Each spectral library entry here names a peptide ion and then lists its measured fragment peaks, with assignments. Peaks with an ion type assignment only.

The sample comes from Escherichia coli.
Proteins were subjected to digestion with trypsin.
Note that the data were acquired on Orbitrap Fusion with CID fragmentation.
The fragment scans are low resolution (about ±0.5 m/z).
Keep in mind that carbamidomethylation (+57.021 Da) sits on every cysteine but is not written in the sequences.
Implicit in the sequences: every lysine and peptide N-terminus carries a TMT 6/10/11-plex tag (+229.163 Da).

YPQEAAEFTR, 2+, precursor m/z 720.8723
365.2	110	a1
393.2	302	b1
394.2	18	b1+i
423.3	70	y3
618.3	27	b3
694.3	134	y6
711.8	61	parent-18^2
747.4	109	b4
818.3	57	b5
823.3	49	y7
889.4	71	b6
951.3	23	y8
1018.5	213	b7
1019.4	26	b7+i
1048.5	999	y9
1049.5	153	y9+i
1165.6	59	b8
1248.6	12	b9-18
1266.6	54	b9
Posterior probability: 99%